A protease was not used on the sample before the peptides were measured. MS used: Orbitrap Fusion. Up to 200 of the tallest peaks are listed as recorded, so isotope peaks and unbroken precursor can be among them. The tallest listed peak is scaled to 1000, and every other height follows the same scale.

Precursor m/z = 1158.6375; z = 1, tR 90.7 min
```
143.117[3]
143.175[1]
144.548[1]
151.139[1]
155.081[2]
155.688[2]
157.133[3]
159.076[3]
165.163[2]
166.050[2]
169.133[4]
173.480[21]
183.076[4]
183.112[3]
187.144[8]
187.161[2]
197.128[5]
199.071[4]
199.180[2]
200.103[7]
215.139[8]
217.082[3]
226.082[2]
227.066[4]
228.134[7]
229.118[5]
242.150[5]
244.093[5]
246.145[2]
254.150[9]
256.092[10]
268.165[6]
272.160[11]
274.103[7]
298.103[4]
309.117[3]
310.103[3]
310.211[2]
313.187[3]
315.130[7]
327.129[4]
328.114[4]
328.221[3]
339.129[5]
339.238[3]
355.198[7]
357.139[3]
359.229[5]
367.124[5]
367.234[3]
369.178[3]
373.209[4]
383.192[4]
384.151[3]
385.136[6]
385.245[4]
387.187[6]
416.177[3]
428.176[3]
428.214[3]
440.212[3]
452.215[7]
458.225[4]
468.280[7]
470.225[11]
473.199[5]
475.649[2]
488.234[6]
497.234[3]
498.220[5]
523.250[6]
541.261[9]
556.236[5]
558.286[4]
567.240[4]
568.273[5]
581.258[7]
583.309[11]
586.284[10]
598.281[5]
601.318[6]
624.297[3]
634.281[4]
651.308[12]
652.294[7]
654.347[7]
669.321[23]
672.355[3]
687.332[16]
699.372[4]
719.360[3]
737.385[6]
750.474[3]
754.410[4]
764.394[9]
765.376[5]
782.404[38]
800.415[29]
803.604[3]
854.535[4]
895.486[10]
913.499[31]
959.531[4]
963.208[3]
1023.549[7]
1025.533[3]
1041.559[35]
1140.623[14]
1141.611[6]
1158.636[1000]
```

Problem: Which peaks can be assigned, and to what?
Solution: 246.15: y2; 359.23: y3; 200.10: b2; 315.13: b3; 416.18: b4; 473.20: b5; 586.28: b6; 687.33: b7; 800.42: b8; 913.50: b9; 1041.56: b10; 228.13: y2-H2O; 568.27: b6-H2O; 669.32: b7-H2O; 782.40: b8-H2O; 895.49: b9-H2O; 1023.55: b10-H2O; 558.29: a6; 1140.62: p-H2O; 1141.61: p-NH3; 1158.64: p; 254.15: TGL-H2O internal; 256.09: DTG-H2O internal; 272.16: TGL internal; 274.10: DTG internal; 310.21: LTI-H2O internal; 328.22: LTI internal; 373.21: TGLT internal; 385.25: GLTI internal; 387.19: DTGL internal

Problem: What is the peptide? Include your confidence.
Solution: AQDTGLTILQV, 99%